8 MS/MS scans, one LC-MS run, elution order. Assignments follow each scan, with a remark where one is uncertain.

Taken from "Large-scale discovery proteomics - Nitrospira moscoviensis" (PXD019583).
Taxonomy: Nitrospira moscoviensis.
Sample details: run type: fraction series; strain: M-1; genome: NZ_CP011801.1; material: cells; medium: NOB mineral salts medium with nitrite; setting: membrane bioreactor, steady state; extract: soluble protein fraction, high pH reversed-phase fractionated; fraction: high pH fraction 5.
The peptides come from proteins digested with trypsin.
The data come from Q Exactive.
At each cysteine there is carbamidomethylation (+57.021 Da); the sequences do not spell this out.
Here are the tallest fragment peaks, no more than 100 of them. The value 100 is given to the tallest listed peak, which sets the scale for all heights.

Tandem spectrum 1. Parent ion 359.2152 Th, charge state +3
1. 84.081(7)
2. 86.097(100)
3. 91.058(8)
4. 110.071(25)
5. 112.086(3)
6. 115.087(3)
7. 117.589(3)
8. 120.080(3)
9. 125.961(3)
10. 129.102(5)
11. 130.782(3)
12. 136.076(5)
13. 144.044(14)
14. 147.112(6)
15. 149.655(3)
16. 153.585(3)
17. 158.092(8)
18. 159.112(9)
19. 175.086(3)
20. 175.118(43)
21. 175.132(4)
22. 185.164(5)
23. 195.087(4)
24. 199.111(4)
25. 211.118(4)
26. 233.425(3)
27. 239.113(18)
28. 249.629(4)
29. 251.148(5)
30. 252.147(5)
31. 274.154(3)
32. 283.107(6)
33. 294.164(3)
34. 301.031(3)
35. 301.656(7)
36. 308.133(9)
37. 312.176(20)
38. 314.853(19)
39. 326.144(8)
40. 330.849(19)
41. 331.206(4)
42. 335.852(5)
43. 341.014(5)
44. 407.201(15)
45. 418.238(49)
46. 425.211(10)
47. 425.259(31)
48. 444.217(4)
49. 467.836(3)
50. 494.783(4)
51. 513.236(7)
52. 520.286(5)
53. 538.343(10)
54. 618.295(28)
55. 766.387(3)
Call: THSVIILHR
Confidence: almost certain
Monoisotopic mass: 1074.6298 Da; Precursor mass error: -5.6 ppm; Taxon: Nitrospira moscoviensis; Neutral mass: 1074.624 Da; Residues whose order the peaks leave open: T1-H2
Assigned peaks:
  86.10 immonium L/I
  175.12 y1
  425.26 y3
  110.07 immonium H
  312.18 y2
  239.11 b2
  407.20 b4-H2O
  425.21 b4
  538.34 y4
  308.13 b3-H2O
  326.14 b3
  158.09 y1-NH3
  251.15 internal-LH
  520.29 b5-H2O
  211.12 a2
  294.16 y2-H2O
  112.09 immonium R-NH3

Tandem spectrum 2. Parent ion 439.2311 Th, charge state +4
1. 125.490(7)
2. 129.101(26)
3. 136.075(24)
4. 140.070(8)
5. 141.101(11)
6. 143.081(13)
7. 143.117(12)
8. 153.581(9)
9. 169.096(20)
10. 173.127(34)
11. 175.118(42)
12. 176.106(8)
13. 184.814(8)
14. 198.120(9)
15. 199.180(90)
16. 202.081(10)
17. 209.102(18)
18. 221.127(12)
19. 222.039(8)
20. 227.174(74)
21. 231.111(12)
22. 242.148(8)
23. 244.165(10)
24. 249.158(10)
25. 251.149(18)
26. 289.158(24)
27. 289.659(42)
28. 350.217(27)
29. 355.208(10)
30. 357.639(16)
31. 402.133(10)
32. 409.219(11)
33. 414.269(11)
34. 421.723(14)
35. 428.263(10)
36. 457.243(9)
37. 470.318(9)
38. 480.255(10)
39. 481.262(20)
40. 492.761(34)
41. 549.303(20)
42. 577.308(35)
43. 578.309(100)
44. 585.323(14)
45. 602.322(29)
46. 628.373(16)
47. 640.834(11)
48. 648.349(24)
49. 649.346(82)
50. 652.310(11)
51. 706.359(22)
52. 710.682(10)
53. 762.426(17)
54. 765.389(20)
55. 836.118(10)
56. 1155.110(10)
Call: AATVDQAIAAHCTIRR
Confidence: highly likely
Monoisotopic mass: 1752.9053 Da; Precursor mass error: -5.7 ppm; Taxon: Nitrospira moscoviensis; Neutral mass: 1752.895 Da; Residues whose order the peaks leave open: T3-V4, D5-A7, H11-R15
Assigned peaks:
  175.12 y1
  492.76 y8²⁺
  706.36 y12²⁺
  549.30 y9²⁺
  421.72 y6²⁺
  143.08 b2
  457.24 y7²⁺
Probably co-isolated: LLAPAAYR, 2+, precursor 437.76. Ions: b2 227.17, y3 409.22, y4 480.26, y5 577.31, y6 648.35

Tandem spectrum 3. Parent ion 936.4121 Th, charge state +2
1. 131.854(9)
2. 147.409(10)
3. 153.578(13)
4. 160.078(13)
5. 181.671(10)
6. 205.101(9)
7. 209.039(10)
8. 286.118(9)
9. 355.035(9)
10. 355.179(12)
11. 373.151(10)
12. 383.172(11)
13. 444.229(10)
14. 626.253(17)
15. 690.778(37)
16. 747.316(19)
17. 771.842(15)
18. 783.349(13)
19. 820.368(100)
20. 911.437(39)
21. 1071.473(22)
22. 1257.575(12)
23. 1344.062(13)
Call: MTPPGMSVCPQCHELK
Confidence: highly likely
Monoisotopic mass: 1870.8198 Da; Precursor mass error: -5.4 ppm; Taxon: Nitrospira moscoviensis; Neutral mass: 1870.810 Da; Residues whose order the peaks leave open: M1-T2, P4-M6, S7-V8, P10-K16
Assigned peaks:
  820.37 y14²⁺
  911.44 y7
  1071.47 y8
  771.84 y13²⁺
  783.35 b8-H2O
  1257.58 y10
  383.17 internal-PPGM
  373.15 internal-PGMS
  205.10 a2
  286.12 internal-PGM

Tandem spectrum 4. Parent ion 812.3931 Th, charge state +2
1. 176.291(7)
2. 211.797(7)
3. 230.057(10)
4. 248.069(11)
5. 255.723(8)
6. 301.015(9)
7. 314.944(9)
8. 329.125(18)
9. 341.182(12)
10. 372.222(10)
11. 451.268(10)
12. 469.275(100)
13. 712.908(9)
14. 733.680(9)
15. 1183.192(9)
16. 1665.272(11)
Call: CSVTAGSMVYVPPGAK
Confidence: about even
Neutral mass: 1622.772 Da
Assigned peaks:
  469.28 y5
  329.13 b3-H2O
  248.07 b2
  372.22 y4
  230.06 b2-H2O

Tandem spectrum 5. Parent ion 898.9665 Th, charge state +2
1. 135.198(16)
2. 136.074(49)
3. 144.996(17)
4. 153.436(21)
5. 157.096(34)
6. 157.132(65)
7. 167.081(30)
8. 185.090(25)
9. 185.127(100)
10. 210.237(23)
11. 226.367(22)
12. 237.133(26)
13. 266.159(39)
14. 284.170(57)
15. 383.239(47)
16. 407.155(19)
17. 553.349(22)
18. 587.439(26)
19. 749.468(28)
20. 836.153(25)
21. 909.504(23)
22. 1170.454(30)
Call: ALLPSYGADCPVAVVHK
Confidence: highly likely
Monoisotopic mass: 1795.9291 Da; Precursor mass error: -5.9 ppm; Taxon: Nitrospira moscoviensis; Neutral mass: 1795.918 Da; Residues whose order the peaks leave open: A1-L2, L3-D9, P11-V12, A13-V14, H16-K17
Assigned peaks:
  185.13 b2
  157.13 a2
  284.17 y2
  136.07 immonium Y
  383.24 y3
  266.16 y2-H2O
  157.10 internal-PS-CO
  167.08 internal-PS-H2O
  749.47 y7
  237.13 internal-VH
  185.09 internal-PS
  909.50 y8
  553.35 y5
  407.16 internal-YGAD

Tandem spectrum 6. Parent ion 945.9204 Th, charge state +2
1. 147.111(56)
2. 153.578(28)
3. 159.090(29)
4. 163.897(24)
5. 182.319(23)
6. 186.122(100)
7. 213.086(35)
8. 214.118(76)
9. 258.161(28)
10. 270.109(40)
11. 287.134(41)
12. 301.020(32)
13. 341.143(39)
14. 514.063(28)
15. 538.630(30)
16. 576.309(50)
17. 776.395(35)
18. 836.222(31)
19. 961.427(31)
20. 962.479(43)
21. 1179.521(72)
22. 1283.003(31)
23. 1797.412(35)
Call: NVGPDQTGCWAEGSWVK
Confidence: highly likely
Monoisotopic mass: 1889.8366 Da; Precursor mass error: -5.5 ppm; Taxon: Nitrospira moscoviensis; Neutral mass: 1889.826 Da; Residues whose order the peaks leave open: N1-V2, G3-T7, G8-C9, A11-E12, G13-V16
Assigned peaks:
  186.12 a2
  214.12 b2
  1179.52 y10
  147.11 y1
  576.31 y5
  962.48 y8
  287.13 internal-QTG
  270.11 internal-GPD
  341.14 internal-PDQ
  776.40 y7
  213.09 internal-PD
  159.09 immonium W

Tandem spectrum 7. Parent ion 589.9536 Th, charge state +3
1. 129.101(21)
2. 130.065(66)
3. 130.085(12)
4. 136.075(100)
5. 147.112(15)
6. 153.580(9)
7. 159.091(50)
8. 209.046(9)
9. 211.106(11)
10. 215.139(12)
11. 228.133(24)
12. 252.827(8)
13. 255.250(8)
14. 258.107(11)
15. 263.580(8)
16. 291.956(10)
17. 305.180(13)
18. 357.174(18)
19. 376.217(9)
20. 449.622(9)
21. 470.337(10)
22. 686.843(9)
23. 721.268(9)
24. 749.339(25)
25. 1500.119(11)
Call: VQEILSWYGSDNAGTK
Confidence: highly likely
Monoisotopic mass: 1766.8475 Da; Precursor mass error: -4.8 ppm; Taxon: Nitrospira moscoviensis; Neutral mass: 1766.839 Da; Residues whose order the peaks leave open: V1-Q2, I4-Y8, G9-N12, G14-T15
Assigned peaks:
  136.08 immonium Y
  159.09 immonium W
  749.34 y8
  228.13 b2
  129.10 y1-H2O
  357.17 b3
  147.11 y1
  305.18 y3
  130.09 y1-NH3
  211.11 b2-NH3
  258.11 internal-QE
  376.22 y4

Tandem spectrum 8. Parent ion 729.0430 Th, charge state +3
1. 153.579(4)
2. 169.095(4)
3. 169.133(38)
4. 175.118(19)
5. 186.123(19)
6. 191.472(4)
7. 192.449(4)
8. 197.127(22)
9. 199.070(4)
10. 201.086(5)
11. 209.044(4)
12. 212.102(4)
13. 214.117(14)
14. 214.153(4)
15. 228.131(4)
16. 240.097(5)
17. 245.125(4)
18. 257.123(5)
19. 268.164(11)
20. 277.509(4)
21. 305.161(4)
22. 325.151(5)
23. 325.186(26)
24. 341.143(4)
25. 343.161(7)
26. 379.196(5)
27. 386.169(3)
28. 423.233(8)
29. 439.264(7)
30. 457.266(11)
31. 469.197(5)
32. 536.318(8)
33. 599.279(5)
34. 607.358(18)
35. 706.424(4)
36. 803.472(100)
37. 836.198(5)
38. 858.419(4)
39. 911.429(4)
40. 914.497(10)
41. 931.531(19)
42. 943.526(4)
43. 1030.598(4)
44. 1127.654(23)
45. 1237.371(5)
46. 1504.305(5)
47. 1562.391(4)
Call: NVEQQTAESAPVQPVALTFR
Confidence: almost certain
Monoisotopic mass: 2184.1175 Da; Precursor mass error: -4.7 ppm; Taxon: Nitrospira moscoviensis; Neutral mass: 2184.107 Da; Residues whose order the peaks leave open: N1-V2, T6-A10, T18-F19
Assigned peaks:
  803.47 y7
  169.13 internal-PV-CO
  325.19 internal-PVQ
  1127.65 y10
  197.13 internal-PV
  175.12 y1
  186.12 a2
  931.53 y8
  607.36 y5
  214.12 b2
  457.27 y8-H2O²⁺
  268.16 internal-APV
  914.50 y8-NH3
  536.32 y4
  423.23 y3
  343.16 b3
  257.12 internal-QQ
  599.28 b5
  201.09 internal-AE
  325.15 b3-H2O
  228.13 internal-VQ
  169.10 internal-AP
  706.42 y6
  1030.60 y9
  305.16 y2-NH3